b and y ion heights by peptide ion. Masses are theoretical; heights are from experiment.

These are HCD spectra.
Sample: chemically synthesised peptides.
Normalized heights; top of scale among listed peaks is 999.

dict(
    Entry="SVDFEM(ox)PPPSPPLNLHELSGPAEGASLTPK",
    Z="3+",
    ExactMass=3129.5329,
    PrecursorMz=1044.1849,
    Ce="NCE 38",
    mz=np.array([147.11, 187.11, 244.17, 302.13, 345.21, 449.20, 458.30, 545.33, 578.25, 614.33, 616.37, 673.39, 678.85, 725.28, 747.38, 802.43, 873.47, 966.02, 970.52, 1014.54, 1027.54, 1058.06, 1106.58, 1114.57, 1155.11, 1203.64, 1227.66, 1356.70, 1493.76, 1606.84, 1931.02]),
    ab=np.array([201, 250, 999, 679, 328, 85, 28, 115, 154, 28, 23, 148, 42, 28, 29, 80, 18, 44, 74, 177, 115, 35, 36, 107, 116, 53, 86, 97, 55, 21, 17]),
    assignment=["y1", "b2", "y2", "b3", "y3", "b4", "y4", "y5", "b5", "y13^2", "y6", "y7", "y14^2", "b6", "y15^2", "y8", "y9", "y19^2", "y10", "y20^2", "y11", "y21^2", "y22^2", "y12", "y23^2", "y24^2", "y13", "y14", "y15", "y16", "y19"]
)

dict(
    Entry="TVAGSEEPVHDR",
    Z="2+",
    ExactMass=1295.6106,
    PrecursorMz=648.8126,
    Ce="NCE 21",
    mz=np.array([175.12, 201.12, 272.16, 290.15, 329.18, 416.21, 427.20, 484.73, 513.24, 526.27, 545.26, 548.75, 598.29, 623.33, 674.30, 752.37, 870.42, 881.41, 968.44, 1007.48, 1025.46, 1096.50, 1122.51]),
    ab=np.array([44, 249, 75, 40, 29, 24, 43, 21, 143, 8, 32, 999, 48, 229, 68, 122, 20, 79, 62, 42, 161, 365, 39]),
    assignment=["y1", "b2", "b3", "y2", "b4", "b5", "y3", "y8^2", "y9^2", "y4", "b6", "y10^2", "y11^2", "y5", "b7", "y6", "b9", "y7", "y8", "b10", "y9", "y10", "b11"]
)

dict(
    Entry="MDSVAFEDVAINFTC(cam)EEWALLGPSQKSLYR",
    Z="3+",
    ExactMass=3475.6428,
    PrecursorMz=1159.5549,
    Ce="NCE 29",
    mz=np.array([175.12, 247.07, 334.11, 338.18, 433.18, 504.21, 538.30, 895.35, 968.98, 978.54, 1019.51, 1035.56, 1093.04, 1148.64, 1150.06, 1206.60, 1242.12, 1261.73, 1291.66, 1332.76, 1349.17, 1413.69, 1518.84]),
    ab=np.array([418, 347, 545, 110, 176, 281, 163, 154, 109, 476, 182, 999, 169, 410, 587, 577, 807, 249, 363, 257, 310, 423, 174]),
    assignment=["y1", "b2", "b3", "y2", "b4", "b5", "y4", "b8", "y16^2", "y8", "y17^2", "y9", "y18^2", "y10", "y19^2", "y20^2", "y21^2", "y11", "y22^2", "y12", "y23^2", "y24^2", "y13"]
)

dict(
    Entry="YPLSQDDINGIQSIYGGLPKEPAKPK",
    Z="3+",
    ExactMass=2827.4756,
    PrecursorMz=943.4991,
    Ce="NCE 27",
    mz=np.array([147.11, 244.17, 261.12, 372.26, 374.21, 447.77, 461.24, 504.32, 532.83, 540.35, 561.34, 589.30, 642.87, 669.39, 699.41, 704.33, 742.93, 797.49, 806.96, 819.35, 863.50, 892.01, 894.54, 932.44, 949.03, 1005.57, 1007.62, 1046.48, 1063.09, 1064.65, 1103.50, 1120.60, 1121.67, 1145.07, 1184.63, 1193.60, 1216.58, 1228.15, 1284.73, 1293.17, 1344.64, 1397.82, 1431.68, 1484.85, 1612.91]),
    ab=np.array([71, 999, 313, 99, 211, 224, 105, 55, 49, 429, 166, 69, 282, 82, 43, 91, 137, 53, 122, 170, 35, 127, 741, 153, 130, 108, 39, 114, 138, 78, 294, 245, 411, 107, 145, 35, 310, 562, 594, 253, 58, 69, 62, 94, 36]),
    assignment=["y1", "y2", "b2", "y3", "b3", "y8^2", "b4", "y9^2", "y10^2", "y5", "y11^2", "b5", "y12^2", "y6", "y13^2", "b6", "y14^2", "y7", "y15^2", "b7", "y16^2", "y17^2", "y8", "b8", "y18^2", "y19^2", "y9", "b9", "y20^2", "y10", "b10", "y21^2", "y11", "b21^2", "y22^2", "b22^2", "b11", "y23^2", "y12", "b24^2", "b12", "y13", "b13", "y14", "y15"]
)

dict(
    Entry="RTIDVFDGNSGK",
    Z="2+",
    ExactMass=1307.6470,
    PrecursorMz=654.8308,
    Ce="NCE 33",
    mz=np.array([147.11, 204.13, 258.16, 291.17, 366.71, 371.24, 405.21, 424.22, 452.73, 462.23, 486.27, 553.27, 577.26, 585.34, 724.33, 732.40, 823.39, 847.43, 904.45, 938.42, 1018.50, 1051.51, 1105.53, 1152.55, 1162.55]),
    ab=np.array([325, 521, 35, 584, 28, 75, 90, 26, 19, 504, 955, 56, 135, 536, 135, 363, 206, 999, 408, 50, 458, 18, 172, 45, 264]),
    assignment=["y1", "y2", "b2", "y3", "b6^2", "b3", "y4", "b7^2", "b8^2", "y5", "b4", "b10^2", "y6", "b5", "y7", "b6", "y8", "b7", "b8", "y9", "b9", "y10", "b10", "y11", "b11"]
)

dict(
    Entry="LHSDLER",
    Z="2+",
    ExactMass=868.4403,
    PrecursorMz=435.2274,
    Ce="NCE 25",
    mz=np.array([175.12, 251.15, 338.18, 378.69, 417.25, 453.21, 532.27, 566.29, 619.30, 695.34, 756.36]),
    ab=np.array([73, 539, 33, 916, 96, 15, 72, 5, 999, 16, 65]),
    assignment=["y1", "b2", "b3", "y6^2", "y3", "b4", "y4", "b5", "y5", "b6", "y6"]
)

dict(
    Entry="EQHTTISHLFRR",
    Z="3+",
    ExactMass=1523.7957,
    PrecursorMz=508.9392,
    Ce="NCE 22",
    mz=np.array([175.12, 258.11, 296.19, 395.17, 408.24, 464.78, 467.72, 478.29, 496.22, 515.30, 524.26, 565.83, 591.37, 634.35, 675.85, 698.38]),
    ab=np.array([32, 123, 13, 86, 35, 31, 15, 34, 13, 172, 18, 488, 19, 999, 45, 15]),
    assignment=["y1", "b2", "y4^2", "b3", "y6^2", "y7^2", "b8^2", "y3", "b4", "y8^2", "b9^2", "y9^2", "y4", "y10^2", "b11^2", "y11^2"]
)

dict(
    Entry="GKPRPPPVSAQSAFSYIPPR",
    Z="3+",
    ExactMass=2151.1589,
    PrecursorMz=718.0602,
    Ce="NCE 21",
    mz=np.array([175.12, 186.12, 272.17, 369.22, 415.26, 439.28, 458.77, 482.31, 494.29, 558.32, 583.30, 601.84, 618.82, 637.35, 645.37, 662.34, 710.89, 732.40, 754.40, 829.50, 835.94, 857.45, 879.47, 892.48, 916.54, 941.00, 950.51, 984.03, 987.57, 1037.54, 1115.63, 1165.60, 1273.70, 1323.67]),
    ab=np.array([25, 55, 29, 999, 21, 30, 25, 142, 75, 290, 21, 194, 13, 347, 153, 11, 350, 294, 175, 49, 167, 41, 337, 913, 13, 21, 137, 105, 43, 158, 14, 41, 16, 8]),
    assignment=["y1", "b2", "y2", "y3", "b8^2", "b4", "b9^2", "y4", "b10^2", "b11^2", "y10^2", "b12^2", "y11^2", "b13^2", "y5", "y12^2", "b14^2", "y6", "b15^2", "b8", "b16^2", "y16^2", "y7", "b17^2", "b9", "b18^2", "y8", "y18^2", "b10", "y9", "b11", "y10", "b13", "y12"]
)

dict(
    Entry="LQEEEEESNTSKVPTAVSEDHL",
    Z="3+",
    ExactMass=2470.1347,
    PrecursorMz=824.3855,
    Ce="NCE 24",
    mz=np.array([242.15, 269.16, 371.19, 384.19, 484.74, 500.24, 513.23, 534.27, 598.32, 600.26, 629.28, 641.84, 692.36, 699.33, 702.81, 749.38, 752.34, 758.32, 770.37, 792.90, 851.39, 857.42, 871.42, 887.36, 921.94, 936.45, 968.47, 974.39, 986.46, 1050.98, 1067.54, 1088.44, 1115.50, 1179.53, 1189.49, 1276.52, 1282.66, 1404.61, 1503.68]),
    ab=np.array([600, 40, 134, 15, 268, 53, 12, 24, 16, 64, 32, 17, 23, 44, 51, 30, 185, 26, 44, 73, 12, 79, 37, 25, 121, 19, 611, 9, 186, 237, 47, 9, 999, 28, 11, 25, 7, 14, 61]),
    assignment=["b2", "y2", "b3", "y3", "y9^2", "b4", "y4", "y10^2", "y11^2", "y5", "b5", "y12^2", "y13^2", "y6", "b12^2", "y14^2", "b13^2", "b6", "y7", "y15^2", "b15^2", "y16^2", "y8", "b7", "y17^2", "b17^2", "y9", "b8", "y18^2", "y19^2", "y10", "b9", "y20^2", "y21^2", "b10", "b11", "y12", "b12", "b13"]
)

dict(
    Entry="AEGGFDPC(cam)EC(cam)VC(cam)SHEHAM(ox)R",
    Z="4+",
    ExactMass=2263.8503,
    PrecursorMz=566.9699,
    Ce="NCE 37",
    mz=np.array([175.12, 201.09, 315.13, 322.15, 393.19, 398.68, 442.20, 522.21, 530.25, 563.55, 571.75, 577.23, 651.76, 659.29, 716.28, 796.30, 834.31, 844.82, 883.38, 902.34, 1043.41]),
    ab=np.array([696, 999, 159, 87, 294, 169, 108, 432, 449, 585, 406, 390, 648, 334, 436, 559, 125, 585, 260, 71, 275]),
    assignment=["y1", "b2", "b4", "y2", "y3", "y6^2", "y7^2", "y8^2", "y4", "y13^3", "y9^2", "b6", "y10^2", "y5", "y11^2", "y12^2", "b8", "y13^2", "y7", "y14^2", "y8"]
)

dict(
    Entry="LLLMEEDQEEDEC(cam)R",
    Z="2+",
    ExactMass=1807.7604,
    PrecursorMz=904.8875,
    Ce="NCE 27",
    mz=np.array([175.12, 227.18, 340.26, 464.19, 579.22, 708.26, 729.39, 837.30, 965.36, 1080.39, 1209.43, 1338.47, 1469.52, 1582.60]),
    ab=np.array([250, 999, 621, 194, 266, 325, 151, 471, 172, 517, 937, 957, 653, 223]),
    assignment=["y1", "b2", "b3", "y3", "y4", "y5", "b6", "y6", "y7", "y8", "y9", "y10", "y11", "y12"]
)

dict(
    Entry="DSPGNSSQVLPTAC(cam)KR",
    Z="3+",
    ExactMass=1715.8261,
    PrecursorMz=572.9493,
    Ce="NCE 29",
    mz=np.array([175.12, 203.07, 357.14, 366.69, 423.24, 463.24, 534.28, 536.80, 580.32, 623.83, 635.33, 680.85, 709.36, 732.38, 757.89, 773.31, 845.47, 872.37, 944.53, 1072.59, 1159.63]),
    ab=np.array([29, 95, 8, 326, 73, 21, 47, 13, 71, 101, 62, 93, 233, 999, 615, 8, 125, 14, 46, 14, 14]),
    assignment=["y1", "b2", "b4", "y6^2", "y7^2", "y3", "y4", "y9^2", "y10^2", "y11^2", "y5", "y12^2", "y13^2", "y6", "y14^2", "b8", "y7", "b9", "y8", "y9", "y10"]
)

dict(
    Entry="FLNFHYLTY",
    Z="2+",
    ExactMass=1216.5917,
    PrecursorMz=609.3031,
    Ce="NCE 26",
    mz=np.array([182.08, 261.16, 283.13, 375.20, 396.21, 411.70, 468.24, 518.77, 522.27, 535.77, 559.28, 659.33, 696.34, 822.39, 843.40, 935.48, 957.45, 1036.53, 1070.53]),
    ab=np.array([778, 327, 999, 78, 25, 38, 48, 145, 20, 18, 17, 118, 99, 314, 97, 908, 809, 554, 143]),
    assignment=["y1", "b2", "y2", "b3", "y3", "b6^2", "b7^2", "b8^2", "b4", "y8^2", "y4", "b5", "y5", "b6", "y6", "b7", "y7", "b8", "y8"]
)